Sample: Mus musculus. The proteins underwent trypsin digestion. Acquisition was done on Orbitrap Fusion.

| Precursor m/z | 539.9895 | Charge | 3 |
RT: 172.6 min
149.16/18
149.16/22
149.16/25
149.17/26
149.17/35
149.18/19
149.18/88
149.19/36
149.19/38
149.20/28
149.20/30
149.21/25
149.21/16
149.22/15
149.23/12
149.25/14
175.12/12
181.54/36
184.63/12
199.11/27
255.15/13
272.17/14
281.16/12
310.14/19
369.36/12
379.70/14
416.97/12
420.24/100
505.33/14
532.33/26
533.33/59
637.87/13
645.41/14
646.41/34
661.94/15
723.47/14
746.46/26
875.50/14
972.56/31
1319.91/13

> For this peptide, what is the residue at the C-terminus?
It is arginine (R).

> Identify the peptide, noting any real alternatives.
[+304.2071]-DIIPETLFIPR
Confidence: 0.99
Could also be: -

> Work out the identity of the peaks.
175.12 y1, 255.15 y2-NH3, 272.17 y2, 420.24 b1, 505.33 a2, 532.33 y4, 533.33 b2, 645.41 y5, 646.41 b3, 746.46 y6, 875.50 y7, 972.56 y8

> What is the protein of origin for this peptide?
Cadherin-10 (Cdh10, P70408), residues 689 to 699.

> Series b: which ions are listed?
b1, b2 and b3.

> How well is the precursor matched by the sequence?
m/z calculated: 539.9894. Resulting error: +0.3 ppm.

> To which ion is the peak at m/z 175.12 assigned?
m/z 175.12: y1, the last residue (R), charge 1+.